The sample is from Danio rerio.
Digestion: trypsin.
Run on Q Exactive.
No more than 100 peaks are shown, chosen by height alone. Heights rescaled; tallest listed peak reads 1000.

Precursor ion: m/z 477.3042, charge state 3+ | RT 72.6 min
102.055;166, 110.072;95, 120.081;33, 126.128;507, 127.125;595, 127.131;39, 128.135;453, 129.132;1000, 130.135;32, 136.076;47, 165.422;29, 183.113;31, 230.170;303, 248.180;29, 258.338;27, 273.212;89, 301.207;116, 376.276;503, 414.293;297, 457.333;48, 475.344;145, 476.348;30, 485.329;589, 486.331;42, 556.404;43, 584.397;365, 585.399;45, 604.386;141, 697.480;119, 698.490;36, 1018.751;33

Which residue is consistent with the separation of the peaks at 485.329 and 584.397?
Delta = 99.068; match: valine (V) (residue mass 99.068).

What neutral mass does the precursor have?
1428.891 Da; that is (m/z − 1.00728) times 3.

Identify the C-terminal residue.
Lysine [K].

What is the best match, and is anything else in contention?
(+229.16)-ALAVLEEVK(+229.16)
Confidence: confident, 99%

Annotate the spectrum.
immonium E 102.055; tag reporter 126.128; tag reporter 127.125; tag reporter 127.131; tag reporter 128.135; tag reporter 129.132; tag reporter 130.135; whole tag 230.170; a1 273.212; b1 301.207; y1 376.276; b2 414.293; a3 457.333; y2 475.344; y2 13C 476.348; b3 485.329; b3 13C 486.331; a4 556.404; b4 584.397; b4 13C 585.399; y3 604.386; b5 697.480

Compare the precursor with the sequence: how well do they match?
That is an error of -3.5 ppm, since the calculated m/z is 477.3059.